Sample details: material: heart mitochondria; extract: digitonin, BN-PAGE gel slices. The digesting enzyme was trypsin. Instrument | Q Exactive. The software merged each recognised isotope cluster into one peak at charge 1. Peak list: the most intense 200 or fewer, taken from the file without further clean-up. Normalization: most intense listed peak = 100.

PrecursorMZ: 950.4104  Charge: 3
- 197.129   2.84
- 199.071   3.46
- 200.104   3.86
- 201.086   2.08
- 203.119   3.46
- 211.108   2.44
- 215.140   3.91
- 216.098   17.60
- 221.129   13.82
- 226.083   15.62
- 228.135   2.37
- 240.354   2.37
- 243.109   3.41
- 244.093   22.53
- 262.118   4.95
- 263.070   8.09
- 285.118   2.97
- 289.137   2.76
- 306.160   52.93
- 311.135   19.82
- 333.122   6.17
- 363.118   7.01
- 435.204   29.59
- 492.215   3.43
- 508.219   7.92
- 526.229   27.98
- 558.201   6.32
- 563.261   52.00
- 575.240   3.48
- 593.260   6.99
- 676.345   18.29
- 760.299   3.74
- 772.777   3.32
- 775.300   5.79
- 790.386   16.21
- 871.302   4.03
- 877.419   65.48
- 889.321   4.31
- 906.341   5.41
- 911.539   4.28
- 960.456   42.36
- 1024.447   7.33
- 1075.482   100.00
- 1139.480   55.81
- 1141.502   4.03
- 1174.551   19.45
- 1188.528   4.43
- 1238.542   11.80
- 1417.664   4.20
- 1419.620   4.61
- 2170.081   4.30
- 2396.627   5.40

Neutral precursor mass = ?
The expression (m/z − 1.00728) × 3 evaluates to 2848.209 Da.

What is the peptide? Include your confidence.
EAQNTC(cam)AMLTTFNEVDM(ox)SNIQEMR
Assignment confidence: 99%
Other contenders: none

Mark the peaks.
306.16: y2
435.20: y3
563.26: y4
676.35: y5
790.39: y6
877.42: y7
1024.45: y8
1139.48: y9
1238.54: y10
201.09: b2
775.30: b7
906.34: b8
289.14: y2-NH3
960.46: y8-CH4SO
1075.48: y9-CH4SO
1174.55: y10-CH4SO
311.14: b3-H2O
526.23: b5-H2O
889.32: b8-NH3
197.13: int. LT-H2O
200.10: int. AQ
215.14: int. LT
216.10: int. NT
226.08: int. NE-H2O
228.14: int. NI
243.11: int. QN
244.09: int. NE
262.12: int. FN
263.07: int. DM(ox)
333.12: int. TC(cam)A
363.12: int. C(cam)AM